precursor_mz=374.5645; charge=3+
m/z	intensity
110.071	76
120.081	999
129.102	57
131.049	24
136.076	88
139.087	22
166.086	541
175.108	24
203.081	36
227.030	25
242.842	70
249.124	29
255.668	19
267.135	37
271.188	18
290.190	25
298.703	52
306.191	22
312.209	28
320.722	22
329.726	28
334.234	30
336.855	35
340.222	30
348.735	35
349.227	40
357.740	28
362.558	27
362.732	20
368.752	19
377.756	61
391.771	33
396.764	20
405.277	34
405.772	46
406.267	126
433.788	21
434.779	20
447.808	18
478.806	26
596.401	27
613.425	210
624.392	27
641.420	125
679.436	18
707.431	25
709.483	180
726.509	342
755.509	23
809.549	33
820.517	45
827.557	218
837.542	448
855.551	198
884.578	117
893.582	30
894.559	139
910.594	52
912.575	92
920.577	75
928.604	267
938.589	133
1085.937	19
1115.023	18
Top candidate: RRKSLLTTF 99%
Modified residues: none
Precursor error: -0.0 ppm
Protein match: Terminal uridylyltransferase 7 (TUT7, Q5VYS8)
Residues: 1259-1267
Organism: Homo sapiens
Neutral mass: 1120.672 Da
Residues whose order the peaks leave open: R1-L5
Fragment annotation:
110.071	76	?
120.081	999	immonium F
129.102	57	?
131.049	24	?
136.076	88	?
139.087	22	?
166.086	541	y1
175.108	24	?
203.081	36	?
227.030	25	?
242.842	70	?
249.124	29	y2-H2O
255.668	19	b4-H2O²⁺
267.135	37	y2
271.188	18	?
290.190	25	?
298.703	52	?
306.191	22	?
312.209	28	b5-H2O²⁺
320.722	22	?
329.726	28	?
334.234	30	?
336.855	35	?
340.222	30	?
348.735	35	?
349.227	40	?
357.740	28	?
362.558	27	?
362.732	20	?
368.752	19	b6-H2O²⁺
377.756	61	b6²⁺
391.771	33	?
396.764	20	?
405.277	34	?
405.772	46	?
406.267	126	?
433.788	21	?
434.779	20	?
447.808	18	?
478.806	26	b8²⁺
596.401	27	?
613.425	210	a5
624.392	27	b5-NH3
641.420	125	b5
679.436	18	?
707.431	25	?
709.483	180	?
726.509	342	?
755.509	23	?
809.549	33	?
820.517	45	?
827.557	218	a7
837.542	448	b7-H2O
855.551	198	b7
884.578	117	?
893.582	30	?
894.559	139	?
910.594	52	?
912.575	92	?
920.577	75	?
928.604	267	?
938.589	133	b8-H2O
1085.937	19	?
1115.023	18	?

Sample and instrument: The material is from Homo sapiens. Conditions of this sample: material: lung tumor tissue; clinical group: non-small cell lung carcinoma; extract: MHC class I immunoprecipitation (W6/32), eluted peptides. Sample preparation did not include digestion with a protease. Note that the instrument was orbitrap.